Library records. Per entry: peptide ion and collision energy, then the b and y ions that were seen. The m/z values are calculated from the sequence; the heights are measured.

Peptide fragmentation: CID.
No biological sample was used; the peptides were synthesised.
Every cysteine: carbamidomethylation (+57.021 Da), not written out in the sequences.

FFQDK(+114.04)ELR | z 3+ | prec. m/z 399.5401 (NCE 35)
> 175.12 = 13 y1
> 288.20 = 64 y2
> 295.14 = 47 b2
> 330.20 = 100 y4 2+
> 387.71 = 59 y5 2+
> 390.69 = 13 b5 2+
> 417.25 = 57 y3
> 423.20 = 14 b3
> 451.74 = 46 y6 2+
> 455.21 = 10 b6 2+
> 511.75 = 2 b7 2+
> 525.27 = 60 y7 2+
> 538.23 = 29 b4
> 659.38 = 2 y4
> 774.41 = 2 y5
> 780.37 = 1 b5

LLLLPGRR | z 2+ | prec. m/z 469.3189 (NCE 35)
> 175.12 = 25 y1
> 227.18 = 68 b2
> 243.15 = 29 y4 2+
> 299.69 = 20 y5 2+
> 340.26 = 61 b3
> 356.23 = 36 y6 2+
> 388.24 = 4 y3
> 412.78 = 18 y7 2+
> 453.34 = 7 b4
> 485.29 = 100 y4
> 598.38 = 18 y5
> 711.46 = 18 y6
> 763.52 = 20 b7
> 824.55 = 2 y7

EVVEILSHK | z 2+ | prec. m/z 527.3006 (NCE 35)
> 229.12 = 44 b2
> 242.65 = 4 y4 2+
> 284.17 = 9 y2
> 299.19 = 3 y5 2+
> 328.19 = 9 b3
> 363.71 = 12 y6 2+
> 371.20 = 64 y3
> 413.25 = 83 y7 2+
> 454.25 = 9 b8 2+
> 457.23 = 21 b4
> 462.78 = 68 y8 2+
> 484.29 = 92 y4
> 570.31 = 15 b5
> 597.37 = 68 y5
> 683.40 = 13 b6
> 726.41 = 88 y6
> 770.43 = 2 b7
> 825.48 = 100 y7
> 907.49 = 21 b8
> 924.55 = 20 y8

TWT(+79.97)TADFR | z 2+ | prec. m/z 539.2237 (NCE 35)
> 175.12 = 3 y1
> 288.13 = 64 b2
> 305.15 = 4 y5 2+
> 322.19 = 100 y2
> 437.21 = 19 y3
> 469.15 = 20 b3
> 488.70 = 16 y7 2+
> 508.25 = 29 y4
> 570.20 = 4 b4
> 609.30 = 29 y5
> 641.23 = 4 b5
> 756.26 = 38 b6
> 790.31 = 73 y6
> 903.33 = 2 b7

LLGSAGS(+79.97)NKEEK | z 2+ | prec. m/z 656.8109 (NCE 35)
> 227.18 = 5 b2
> 276.16 = 9 y2
> 284.20 = 3 b3
> 371.23 = 2 b4
> 405.20 = 2 y3
> 407.67 = 2 y6 2+
> 442.27 = 4 b5
> 471.70 = 3 y8 2+
> 499.29 = 2 b6
> 515.22 = 4 y9 2+
> 519.24 = 11 b10 2+
> 533.29 = 3 y4
> 543.73 = 24 y10 2+
> 583.76 = 5 b11 2+
> 600.27 = 9 y11 2+
> 647.34 = 100 y5
> 780.33 = 1 b8
> 814.33 = 4 y6
> 871.36 = 10 y7
> 908.42 = 4 b9
> 942.39 = 5 y8
> 1029.42 = 2 y9
> 1037.47 = 7 b10
> 1086.45 = 10 y10
> 1166.51 = 4 b11

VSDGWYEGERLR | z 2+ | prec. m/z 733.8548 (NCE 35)
> 288.20 = 2 y2
> 444.30 = 4 y3
> 461.74 = 1 y7 2+
> 554.78 = 1 y8 2+
> 583.29 = 100 y9 2+
> 630.37 = 6 y5
> 640.80 = 5 y10 2+
> 684.32 = 2 y11 2+
> 922.47 = 1 y7
> 1179.51 = 1 b10
> 1292.59 = 2 b11

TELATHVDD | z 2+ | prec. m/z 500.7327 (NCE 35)
> 231.10 = 45 b2
> 249.07 = 6 y2
> 327.17 = 1 b6 2+
> 344.18 = 15 b3
> 348.14 = 2 y3
> 376.70 = 1 b7 2+
> 385.69 = 4 y7 2+
> 415.22 = 7 b4
> 434.21 = 32 b8 2+
> 485.20 = 6 y4
> 586.25 = 15 y5
> 653.33 = 5 b6
> 657.28 = 34 y6
> 752.39 = 17 b7
> 770.37 = 100 y7
> 867.42 = 7 b8

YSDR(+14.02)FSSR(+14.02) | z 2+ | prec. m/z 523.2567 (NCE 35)
> 189.13 = 10 y1
> 251.10 = 3 b2
> 276.17 = 2 y2
> 340.70 = 100 y5 2+
> 363.20 = 8 y3
> 366.13 = 3 b3
> 398.21 = 6 y6 2+
> 441.73 = 2 y7 2+
> 510.27 = 27 y4
> 536.25 = 3 b4
> 683.31 = 2 b5
> 770.35 = 5 b6
> 857.38 = 18 b7

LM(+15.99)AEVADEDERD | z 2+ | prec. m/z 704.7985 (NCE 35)
> 261.13 = 3 b2
> 290.15 = 10 y2
> 332.16 = 11 b3
> 419.19 = 22 y3
> 461.21 = 2 b4
> 534.22 = 24 y4
> 539.22 = 2 y9 2+
> 560.27 = 4 b5
> 631.31 = 57 b6
> 638.28 = 64 b11 2+
> 648.26 = 11 y11 2+
> 663.26 = 27 y5
> 746.34 = 12 b7
> 778.28 = 100 y6
> 849.32 = 3 y7
> 875.38 = 15 b8
> 990.41 = 12 b9
> 1077.43 = 52 y9
> 1119.45 = 11 b10

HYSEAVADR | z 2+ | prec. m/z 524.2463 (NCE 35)
> 175.12 = 8 y1
> 266.15 = 1 y5 2+
> 290.15 = 1 y2
> 301.13 = 54 b2
> 361.18 = 4 y3
> 388.16 = 3 b3
> 437.19 = 5 b8 2+
> 455.72 = 2 y8 2+
> 460.25 = 9 y4
> 517.20 = 9 b4
> 531.29 = 10 y5
> 588.24 = 3 b5
> 660.33 = 12 y6
> 687.31 = 5 b6
> 747.36 = 100 y7
> 758.35 = 2 b7
> 873.37 = 14 b8
> 910.43 = 37 y8

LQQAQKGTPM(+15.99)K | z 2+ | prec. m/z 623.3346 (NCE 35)
> 242.15 = 31 b2
> 370.21 = 23 b3
> 391.20 = 69 y3
> 441.25 = 15 b4
> 492.25 = 15 y4
> 502.76 = 46 y9 2+
> 549.27 = 46 y5
> 550.28 = 15 b10 2+
> 566.79 = 15 y10 2+
> 569.30 = 23 b5
> 677.37 = 31 y6
> 697.40 = 15 b6
> 754.42 = 15 b7
> 805.42 = 23 y7
> 855.47 = 100 b8
> 876.46 = 46 y8
> 1004.52 = 62 y9
> 1099.56 = 8 b10

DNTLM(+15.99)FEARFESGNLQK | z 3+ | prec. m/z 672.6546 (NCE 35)
> 230.08 = 7 b2
> 275.17 = 1 y2
> 280.16 = 1 y5 2+
> 323.68 = 1 y6 2+
> 331.12 = 7 b3
> 388.26 = 1 y3
> 444.21 = 5 b4
> 461.74 = 2 y8 2+
> 502.30 = 3 y4
> 539.79 = 17 y9 2+
> 547.75 = 15 b9 2+
> 559.32 = 14 y5
> 575.30 = 41 y10 2+
> 621.28 = 8 b10 2+
> 639.83 = 15 y11 2+
> 646.35 = 48 y6
> 685.81 = 5 b11 2+
> 713.36 = 54 y12 2+
> 729.32 = 9 b12 2+
> 738.31 = 10 b6
> 757.83 = 2 b13 2+
> 775.39 = 12 y7
> 786.88 = 100 y13 2+
> 814.85 = 3 b14 2+
> 843.42 = 75 y14 2+
> 867.36 = 4 b7
> 871.40 = 6 b15 2+
> 893.94 = 70 y15 2+
> 922.46 = 10 y8
> 935.43 = 12 b16 2+
> 938.39 = 4 b8
> 950.96 = 2 y16 2+
> 1094.49 = 2 b9

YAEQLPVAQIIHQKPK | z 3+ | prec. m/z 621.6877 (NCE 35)
> 235.11 = 10 b2
> 244.17 = 2 y2
> 364.15 = 5 b3
> 372.26 = 1 y3
> 375.73 = 1 y6 2+
> 492.21 = 4 b4
> 496.31 = 1 y8 2+
> 500.32 = 3 y4
> 531.82 = 9 y9 2+
> 581.36 = 2 y10 2+
> 605.29 = 15 b5
> 629.89 = 30 y11 2+
> 637.38 = 3 y5
> 682.37 = 1 b12 2+
> 686.43 = 36 y12 2+
> 746.40 = 1 b13 2+
> 750.46 = 44 y6
> 801.41 = 1 b7
> 810.45 = 2 b14 2+
> 814.98 = 100 y14 2+
> 850.50 = 25 y15 2+
> 863.55 = 1 y7
> 1113.59 = 1 b10

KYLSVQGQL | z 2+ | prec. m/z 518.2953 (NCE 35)
> 260.16 = 5 y2
> 292.17 = 9 b2
> 296.18 = 2 b5 2+
> 317.18 = 27 y3
> 360.21 = 3 b6 2+
> 388.72 = 10 b7 2+
> 405.25 = 87 b3
> 445.24 = 77 y4
> 452.75 = 70 b8 2+
> 492.28 = 20 b4
> 544.31 = 16 y5
> 591.35 = 98 b5
> 631.34 = 68 y6
> 719.41 = 100 b6
> 744.43 = 12 y7
> 776.43 = 15 b7
> 904.49 = 47 b8
> 907.49 = 1 y8